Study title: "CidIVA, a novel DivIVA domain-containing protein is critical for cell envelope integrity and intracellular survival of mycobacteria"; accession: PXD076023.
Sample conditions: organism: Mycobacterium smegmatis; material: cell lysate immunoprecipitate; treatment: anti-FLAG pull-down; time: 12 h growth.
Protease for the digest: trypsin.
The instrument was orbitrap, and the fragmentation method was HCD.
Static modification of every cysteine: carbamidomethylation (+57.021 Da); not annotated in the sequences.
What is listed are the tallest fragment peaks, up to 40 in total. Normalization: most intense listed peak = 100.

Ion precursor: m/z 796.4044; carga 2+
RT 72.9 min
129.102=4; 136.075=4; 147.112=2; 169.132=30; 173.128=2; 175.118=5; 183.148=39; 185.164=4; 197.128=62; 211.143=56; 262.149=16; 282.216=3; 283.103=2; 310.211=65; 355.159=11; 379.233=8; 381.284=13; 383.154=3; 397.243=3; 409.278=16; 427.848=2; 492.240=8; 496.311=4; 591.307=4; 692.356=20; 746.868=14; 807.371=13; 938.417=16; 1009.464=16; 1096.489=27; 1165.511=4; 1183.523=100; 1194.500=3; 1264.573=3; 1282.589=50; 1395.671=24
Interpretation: VPLVSSAMDTVTESR (prob. 99%)
Calculated monoisotopic mass: 1590.7923 Da
Intensity explained: 91%
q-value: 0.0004
Neutral mass: 1590.794 Da
Labelled peaks: 1183.52: y11, 310.21: b3, 197.13: b2, 211.14: PL internal, 1282.59: y12, 183.15: PL-CO internal, 169.13: a2, 1096.49: y10, 1395.67: y13, 692.36: y6, 938.42: y8, 262.15: y2, 1009.46: y9, 409.28: b4, 746.87: y14^2, 381.28: a4, 492.24: y4, 175.12: y1, 496.31: b5, 1165.51: y11-H2O, 591.31: y5, 282.22: a3, 1264.57: y12-H2O, 397.24: PLVS internal